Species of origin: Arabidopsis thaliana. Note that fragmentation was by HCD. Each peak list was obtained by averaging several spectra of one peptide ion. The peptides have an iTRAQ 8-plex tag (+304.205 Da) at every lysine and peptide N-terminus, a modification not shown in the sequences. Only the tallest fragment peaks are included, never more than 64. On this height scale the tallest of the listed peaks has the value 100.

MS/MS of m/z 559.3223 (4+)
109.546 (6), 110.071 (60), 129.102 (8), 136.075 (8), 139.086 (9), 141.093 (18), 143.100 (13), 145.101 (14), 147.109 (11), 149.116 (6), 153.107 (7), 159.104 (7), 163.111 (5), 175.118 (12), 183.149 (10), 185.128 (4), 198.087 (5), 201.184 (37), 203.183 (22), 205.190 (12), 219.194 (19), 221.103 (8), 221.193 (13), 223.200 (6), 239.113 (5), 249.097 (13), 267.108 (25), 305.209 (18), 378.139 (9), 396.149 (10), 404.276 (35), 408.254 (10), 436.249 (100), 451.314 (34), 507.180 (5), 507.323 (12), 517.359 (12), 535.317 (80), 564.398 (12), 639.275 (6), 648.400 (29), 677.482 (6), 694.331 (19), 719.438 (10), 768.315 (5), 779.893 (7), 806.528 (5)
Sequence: MVLAASGVEHEELLK - firm, 99%
Modifications: only the fixed ones; Elemental formula: C85[13C]14H168N24[15N]2O29S; Matched intensity: 56%; Taxon: Arabidopsis thaliana; Order taken from the database: A5-E11
Fragment assignments:
109.546 6 ?
110.071 60 immonium H
129.102 8 ?
136.075 8 ?
139.086 9 ?
141.093 18 ?
143.100 13 ?
145.101 14 ?
147.109 11 ?
149.116 6 ?
153.107 7 ?
159.104 7 ?
163.111 5 ?
175.118 12 ?
183.149 10 ?
185.128 4 int LA
198.087 5 ?
201.184 37 ?
203.183 22 ?
205.190 12 ?
219.194 19 ?
221.103 8 ?
221.193 13 ?
223.200 6 ?
239.113 5 int EH-CO
249.097 13 int EH-H2O
267.108 25 int EH
305.209 18 whole tag
378.139 9 int EHE-H2O
396.149 10 int EHE
404.276 35 ?
408.254 10 a1
436.249 100 b1
451.314 34 y1
507.180 5 ?
507.323 12 a2
517.359 12 ?
535.317 80 b2
564.398 12 y2
639.275 6 ?
648.400 29 b3
677.482 6 y3
694.331 19 ?
719.438 10 b4
768.315 5 ?
779.893 7 ?
806.528 5 y4